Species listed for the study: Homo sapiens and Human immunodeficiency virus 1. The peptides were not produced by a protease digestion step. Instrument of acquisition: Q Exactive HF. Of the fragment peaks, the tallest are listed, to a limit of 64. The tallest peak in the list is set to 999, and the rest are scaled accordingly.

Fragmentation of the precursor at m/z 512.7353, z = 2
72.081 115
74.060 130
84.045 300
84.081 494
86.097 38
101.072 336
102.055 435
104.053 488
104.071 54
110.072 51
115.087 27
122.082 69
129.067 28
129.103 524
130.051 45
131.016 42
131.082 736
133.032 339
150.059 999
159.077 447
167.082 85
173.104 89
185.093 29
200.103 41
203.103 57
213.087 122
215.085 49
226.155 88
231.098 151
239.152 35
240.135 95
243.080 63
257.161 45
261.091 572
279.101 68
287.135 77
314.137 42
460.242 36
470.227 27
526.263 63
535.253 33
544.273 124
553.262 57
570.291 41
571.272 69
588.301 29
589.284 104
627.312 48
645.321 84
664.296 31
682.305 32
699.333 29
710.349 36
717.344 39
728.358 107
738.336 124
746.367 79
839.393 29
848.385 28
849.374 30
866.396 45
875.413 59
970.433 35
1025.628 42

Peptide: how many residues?
A total of 9 residues.

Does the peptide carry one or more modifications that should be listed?
None to report.

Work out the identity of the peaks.
- 74.060: Imm-T
- 84.045: Imm-E-H2O
- 84.081: Imm-K-NH3
- 101.072: Imm-Q
- 102.055: Imm-E
- 104.053: Imm-M
- 131.082: a2
- 150.059: y1
- 159.077: b2
- 185.093: internal TT-H2O
- 200.103: internal AQ
- 203.103: internal TT
- 213.087: internal ET-H2O
- 231.098: internal ET
- 257.161: internal QK
- 261.091: y2-H2O
- 279.101: y2
- 287.135: b3
- 460.242: internal KETT
- 526.263: b5-H2O
- 544.273: b5
- 627.312: b6-H2O
- 645.321: b6
- 728.358: b7-H2O
- 738.336: y6
- 746.367: b7
- 848.385: y7-H2O
- 849.374: y7-NH3
- 866.396: y7
- 875.413: b8

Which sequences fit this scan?
SAQKETTEM, 99%

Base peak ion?
At m/z 150.059 the ion is y1, which denotes the last residue (M), charge 1+.